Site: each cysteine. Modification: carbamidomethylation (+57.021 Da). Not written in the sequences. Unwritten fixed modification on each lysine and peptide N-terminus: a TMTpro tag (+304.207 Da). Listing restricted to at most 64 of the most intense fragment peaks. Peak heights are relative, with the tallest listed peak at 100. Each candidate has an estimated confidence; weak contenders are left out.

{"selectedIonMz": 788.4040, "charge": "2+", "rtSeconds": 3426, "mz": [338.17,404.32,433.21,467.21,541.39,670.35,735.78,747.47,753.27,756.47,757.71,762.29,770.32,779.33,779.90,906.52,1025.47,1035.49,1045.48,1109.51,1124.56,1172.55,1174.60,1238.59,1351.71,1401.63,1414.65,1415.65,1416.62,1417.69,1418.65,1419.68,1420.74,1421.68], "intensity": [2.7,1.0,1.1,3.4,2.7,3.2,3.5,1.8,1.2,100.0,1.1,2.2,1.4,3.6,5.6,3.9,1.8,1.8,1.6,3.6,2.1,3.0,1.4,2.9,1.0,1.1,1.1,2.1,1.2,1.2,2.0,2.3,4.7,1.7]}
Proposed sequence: M[Oxidation]VGATTLDEYR
Assignment confidence: 90%
Chemical formula: C61[13C]7H111N15[15N]2O23S
Calculated monoisotopic mass: 1574.7935 Da
Error: -0.0 ppm
Bonds covered: 4 of 10
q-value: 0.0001
Neutral mass: 1574.793 Da
Assigned peaks:
ion	m/z
y2	338.17
y3	467.21
b5-H2O	762.29
b8	1109.51
y10	1124.56
b9	1238.59
b10	1401.63

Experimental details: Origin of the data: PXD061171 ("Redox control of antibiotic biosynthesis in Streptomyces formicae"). The sample was obtained from Streptomyces formicae. Sample details: material: whole-cell biomass; medium: SFM agar; time: 5 days growth. Cleavage enzyme: trypsin. Acquisition details: instrument Orbitrap Eclipse, fragmentation CID. Low-resolution MS/MS; allow 0.5 m/z on fragment masses.